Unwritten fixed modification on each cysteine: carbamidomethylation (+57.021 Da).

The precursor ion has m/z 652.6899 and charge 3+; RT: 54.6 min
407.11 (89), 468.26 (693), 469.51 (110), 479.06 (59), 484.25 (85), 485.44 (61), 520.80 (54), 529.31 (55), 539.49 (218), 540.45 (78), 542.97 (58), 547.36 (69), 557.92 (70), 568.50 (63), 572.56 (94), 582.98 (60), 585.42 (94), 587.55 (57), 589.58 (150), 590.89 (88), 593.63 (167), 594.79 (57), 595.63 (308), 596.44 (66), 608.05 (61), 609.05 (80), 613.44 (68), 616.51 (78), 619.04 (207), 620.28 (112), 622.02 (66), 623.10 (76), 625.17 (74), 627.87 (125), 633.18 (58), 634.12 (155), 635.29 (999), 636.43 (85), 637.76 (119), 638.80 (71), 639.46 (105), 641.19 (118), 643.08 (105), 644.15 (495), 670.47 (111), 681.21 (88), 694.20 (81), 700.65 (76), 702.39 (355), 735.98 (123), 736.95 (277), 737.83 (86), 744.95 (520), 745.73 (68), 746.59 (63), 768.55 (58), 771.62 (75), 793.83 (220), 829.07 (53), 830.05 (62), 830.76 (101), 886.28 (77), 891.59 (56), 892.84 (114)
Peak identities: y(4) at 468.26 | b(9)^2+ at 479.06 | b(5) at 484.25 | y(5) at 539.49 | y(5) 13C at 540.45 | y(11)^2+ at 593.63 | y(17)^3+ at 634.12 | y(12)^2+ at 644.15 | b(6) at 670.47 | y(6) at 702.39 | y(13)^2+ at 736.95 | b(14)^2+ at 744.95 | b(7) at 771.62 | y(14)^2+ or b(15)^2+ at 793.83 | y(15)^2+ at 829.07 | y(16)^2+ at 886.28 | b(17)^2+ at 891.59
First choice: GQNALWTKGGLQYAPPVR [high, 99%]
Monoisotopic mass: 1955.0377 Da | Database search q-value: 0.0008 | Observed mass: 1955.048 Da | Residues whose order the peaks leave open: A4-L5, K8-G9, G10-Q12, P15-V17

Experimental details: Proteolysis was carried out with trypsin. The spectra were recorded on LTQ Orbitrap Elite. Low-resolution MS/MS; allow 0.5 m/z on fragment masses.